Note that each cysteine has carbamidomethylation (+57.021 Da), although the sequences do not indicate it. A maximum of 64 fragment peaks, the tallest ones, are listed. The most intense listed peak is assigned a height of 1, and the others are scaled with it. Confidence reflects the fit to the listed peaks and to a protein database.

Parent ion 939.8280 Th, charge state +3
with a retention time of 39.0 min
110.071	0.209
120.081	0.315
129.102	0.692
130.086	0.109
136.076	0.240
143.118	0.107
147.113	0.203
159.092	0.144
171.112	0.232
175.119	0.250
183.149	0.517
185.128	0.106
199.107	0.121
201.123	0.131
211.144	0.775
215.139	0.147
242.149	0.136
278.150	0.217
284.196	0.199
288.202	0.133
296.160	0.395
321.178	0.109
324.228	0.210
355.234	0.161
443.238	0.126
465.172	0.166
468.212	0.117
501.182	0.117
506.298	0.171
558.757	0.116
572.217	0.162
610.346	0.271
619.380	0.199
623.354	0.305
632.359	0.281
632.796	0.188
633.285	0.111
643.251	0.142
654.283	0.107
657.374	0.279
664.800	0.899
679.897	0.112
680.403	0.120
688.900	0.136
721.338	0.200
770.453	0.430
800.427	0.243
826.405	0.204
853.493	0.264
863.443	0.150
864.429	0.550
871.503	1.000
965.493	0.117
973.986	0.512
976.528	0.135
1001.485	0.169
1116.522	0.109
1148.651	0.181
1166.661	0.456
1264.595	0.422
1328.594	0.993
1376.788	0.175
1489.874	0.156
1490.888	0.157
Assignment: KAGWTIITPPTPIIPDDHPLWM(+15.99)SSK
How sure: 99%
Bond coverage: 15 of 24
Organism: Homo sapiens
Precursor neutral mass: 2816.462 Da
Assigned peaks: y1 = 147.11, y3 = 321.18, y4 = 468.21, y5 = 654.28, y7 = 864.43, y8 = 1001.49, y9 = 1116.52, y9(2+) = 558.76, y11 = 1328.59, y11(2+) = 664.80, y12(2+) = 721.34, y14(2+) = 826.41, y17(2+) = 973.99, b4 = 443.24, b6 = 657.37, b7 = 770.45, b8 = 871.50, b11 = 1166.66, b12(2+) = 632.36, b13 = 1376.79, b13(2+) = 688.90, b14 = 1489.87, y1-H2O = 129.10, y1-NH3 = 130.09, y7-CH4SO = 800.43, y11-CH4SO = 1264.60, y11-CH4SO(2+) = 632.80, b3-H2O(2+) = 120.08, b8-H2O = 853.49, b11-H2O = 1148.65, b12-H2O(2+) = 623.35, b13-H2O(2+) = 679.90, TP-CO internal = 171.11, PI-CO internal = 183.15, TP internal = 199.11, PI internal = 211.14, TI internal = 215.14, TPP-H2O internal = 278.15, TPP internal = 296.16, PII internal = 324.23, PDDH internal = 465.17, PPTPI internal = 506.30, PPTPII internal = 619.38, H immonium = 110.07, W immonium = 159.09, b13-H2O(2+) M+1 = 680.40, b14 M+1 = 1490.89

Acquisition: This one is from Homo sapiens. Enzyme used for proteolysis: trypsin. Peptides were fragmented with HCD.